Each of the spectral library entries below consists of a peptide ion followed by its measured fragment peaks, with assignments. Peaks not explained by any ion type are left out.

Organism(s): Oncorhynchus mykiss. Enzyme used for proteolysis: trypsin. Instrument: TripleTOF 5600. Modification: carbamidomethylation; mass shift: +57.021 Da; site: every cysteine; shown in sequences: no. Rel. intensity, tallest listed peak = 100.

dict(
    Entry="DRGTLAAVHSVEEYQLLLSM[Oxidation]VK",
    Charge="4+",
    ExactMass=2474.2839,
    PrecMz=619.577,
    mass=[1365.667, 593.334, 706.416, 1656.799, 784.436, 819.500, 480.252, 764.880, 1236.635, 921.494, 685.374, 1107.597, 1089.572, 1638.804, 575.324, 755.503, 893.499, 246.178, 930.531, 922.471, 227.175, 496.260, 495.751, 348.162],
    relInt=[100, 69, 61, 46, 37, 33, 33, 32, 31, 15, 11, 9, 8, 8, 7, 7, 7, 7, 7, 7, 6, 6, 6, 5],
    ion=["b13", "y5", "y6", "b15", "b8", "y7", "y4", "b14(2+)", "b12", "b9", "b7", "b11", "b11-18", "b15-18", "y5-18", "y7-64", "a9", "y2", "y8-17", "y16-18(2+)", "internal LL", "b10-17(2+)", "b10-18(2+)", "internal LSM[Oxidation]"]
)
How sure: 99%